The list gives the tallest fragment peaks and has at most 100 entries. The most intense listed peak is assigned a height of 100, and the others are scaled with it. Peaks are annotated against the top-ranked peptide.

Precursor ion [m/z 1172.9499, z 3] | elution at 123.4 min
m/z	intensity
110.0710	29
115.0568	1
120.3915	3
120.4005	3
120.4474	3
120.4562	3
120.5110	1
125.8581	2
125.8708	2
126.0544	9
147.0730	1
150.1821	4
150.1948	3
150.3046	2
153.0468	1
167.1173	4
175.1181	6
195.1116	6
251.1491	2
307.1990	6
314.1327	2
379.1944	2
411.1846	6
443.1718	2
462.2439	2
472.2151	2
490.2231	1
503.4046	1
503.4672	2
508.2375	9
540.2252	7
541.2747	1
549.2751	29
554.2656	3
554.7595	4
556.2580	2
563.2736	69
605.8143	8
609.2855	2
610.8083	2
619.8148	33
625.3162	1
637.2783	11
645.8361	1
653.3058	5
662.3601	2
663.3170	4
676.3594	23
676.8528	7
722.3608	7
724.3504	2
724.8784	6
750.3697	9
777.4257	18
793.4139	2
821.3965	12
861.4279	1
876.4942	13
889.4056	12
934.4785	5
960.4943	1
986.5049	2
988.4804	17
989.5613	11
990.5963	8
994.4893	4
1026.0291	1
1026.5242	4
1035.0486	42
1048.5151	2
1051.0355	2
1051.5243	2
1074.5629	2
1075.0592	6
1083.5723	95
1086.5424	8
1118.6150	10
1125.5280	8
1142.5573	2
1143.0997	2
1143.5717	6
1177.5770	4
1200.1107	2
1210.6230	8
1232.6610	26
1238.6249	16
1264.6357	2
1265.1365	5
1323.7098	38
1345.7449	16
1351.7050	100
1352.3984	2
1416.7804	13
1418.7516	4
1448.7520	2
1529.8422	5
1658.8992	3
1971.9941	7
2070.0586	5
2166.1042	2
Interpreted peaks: 175.1181 y1 +R; 462.2439 y4 +CLA; 777.4257 y7 +TLT; 876.4942 y8 +V; 989.5613 y9 +L; 1118.6150 y10 +E; 1232.6610 y11 +N; 1345.7449 y12 +L; 1416.7804 y13 +A; 1529.8422 y14 +L; 1658.8992 y15 +E; 986.5049 y18++ +PSE; 1035.0486 y19++ +P; 2166.1042 y20 +P; 1083.5723 y20++; 663.3170 b6; 889.4056 b8 +PE; 988.4804 b9 +V; 1125.5280 b10 +H; 563.2736 b10++; 1238.6249 b11 +L; 619.8148 b11++; 1351.7050 b12 +L; 676.3594 b12++; 1448.7520 b13 +P; 724.8784 b13++; 994.4893 b18++; 1051.0355 b19++ +L; 1086.5424 b20++ +A; 1143.0997 b21++ +L; 1200.1107 b22++ +N; 1264.6357 b23++ +E; 1026.0291 y19-H2O++; 1026.5242 y19-NH3++; 1074.5629 y20-H2O++; 1075.0592 y20-NH3++; 1418.7516 y26-H2O++; 554.2656 b10-H2O++; 554.7595 b10-NH3++; 610.8083 b11-H2O++; 1210.6230 a11; 1323.7098 a12; 167.1173 int. PP-CO; 195.1116 int. PP; 251.1491 int. HL; 314.1327 int. PSE; 379.1944 int. PPPS; 411.1846 int. PPSE; 443.1718 int. PSEE; 508.2375 int. PPPSE; 540.2252 int. PPSEE; 556.2580 int. PSEEL; 637.2783 int. PPPSEE; 653.3058 int. PPSEEL; 110.0710 imm. H; 1265.1365 b23++ iso1
Candidate: SGNTFRPEVHLLPPPSEELALNELVTLTCLAR
Conf.: confident, 99%
PTMs: none; Elemental formula: C156H254N42O48S; Error: -4.8 ppm; Share of listed intensity explained: 80%; Backbone bonds with an ion: 19 of 31; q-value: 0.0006; Precursor neutral mass: 3515.828 Da; Order taken from the database: S1-R6, P7-E8, P15-E17, T26-T28, C29-A31

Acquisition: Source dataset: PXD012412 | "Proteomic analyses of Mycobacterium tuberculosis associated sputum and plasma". Species in the dataset: Mycobacterium tuberculosis and Homo sapiens. The digesting enzyme was trypsin. Spectra were recorded on Q Exactive using HCD fragmentation.